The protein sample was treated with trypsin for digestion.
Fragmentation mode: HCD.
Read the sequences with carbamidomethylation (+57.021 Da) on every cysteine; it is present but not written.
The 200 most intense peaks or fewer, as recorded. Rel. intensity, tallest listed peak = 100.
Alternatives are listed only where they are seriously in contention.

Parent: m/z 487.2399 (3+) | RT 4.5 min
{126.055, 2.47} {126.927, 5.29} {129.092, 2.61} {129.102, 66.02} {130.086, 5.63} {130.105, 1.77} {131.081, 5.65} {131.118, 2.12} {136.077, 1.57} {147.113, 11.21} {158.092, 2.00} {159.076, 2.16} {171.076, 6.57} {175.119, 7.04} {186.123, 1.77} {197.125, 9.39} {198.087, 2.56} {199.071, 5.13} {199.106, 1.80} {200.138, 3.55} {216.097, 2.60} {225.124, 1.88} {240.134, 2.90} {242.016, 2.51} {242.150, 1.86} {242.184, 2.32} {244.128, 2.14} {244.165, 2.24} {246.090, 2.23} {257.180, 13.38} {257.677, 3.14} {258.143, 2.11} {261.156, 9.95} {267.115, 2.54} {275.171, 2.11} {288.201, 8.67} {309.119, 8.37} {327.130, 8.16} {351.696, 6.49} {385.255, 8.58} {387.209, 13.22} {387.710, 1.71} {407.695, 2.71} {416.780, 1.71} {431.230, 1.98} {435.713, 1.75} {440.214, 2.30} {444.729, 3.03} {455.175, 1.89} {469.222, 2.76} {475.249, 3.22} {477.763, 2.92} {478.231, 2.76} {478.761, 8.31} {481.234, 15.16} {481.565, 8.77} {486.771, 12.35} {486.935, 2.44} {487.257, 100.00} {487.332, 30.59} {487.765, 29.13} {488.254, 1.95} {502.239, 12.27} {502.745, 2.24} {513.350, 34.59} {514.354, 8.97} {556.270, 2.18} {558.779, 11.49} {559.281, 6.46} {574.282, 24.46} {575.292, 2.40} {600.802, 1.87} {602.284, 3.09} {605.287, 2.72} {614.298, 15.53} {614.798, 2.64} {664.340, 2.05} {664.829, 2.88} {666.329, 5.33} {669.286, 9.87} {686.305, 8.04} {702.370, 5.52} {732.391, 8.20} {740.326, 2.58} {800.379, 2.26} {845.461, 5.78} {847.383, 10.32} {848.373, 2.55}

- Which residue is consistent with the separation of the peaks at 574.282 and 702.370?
  The two peaks differ by 128.088; this matches lysine (K), residue mass 128.095.

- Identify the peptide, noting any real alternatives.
  QSQLDDAKSPEGGK, almost certain

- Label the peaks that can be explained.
  y1	147.11
y3	261.16
y3²⁺	131.08
y5²⁺	244.13
y6	574.28
y7	702.37
y7²⁺	351.70
y8²⁺	387.21
y9²⁺	444.73
y10²⁺	502.24
y11²⁺	558.78
y13²⁺	666.33
b2	216.10
y1-H2O	129.10
y1-NH3	130.09
y2-H2O	186.12
y6-H2O	556.27
y9-H2O²⁺	435.71
y12-NH3²⁺	614.30
b2-H2O	198.09
b2-NH3	199.07
b3-NH3	327.13
b4-NH3	440.21
b6-H2O	669.29
b7-H2O	740.33
b9-H2O²⁺	478.23
p-H2O³⁺	481.23
y1-H2O M+1	130.11
y8²⁺ M+1	387.71
p-H2O³⁺ M+1	481.57
y10²⁺ M+1	502.75
y11²⁺ M+1	559.28
y12-NH3²⁺ M+1	614.80

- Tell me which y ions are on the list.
  y1, y3, y5, y6, y7, y8, y9, y10, y11 and y13.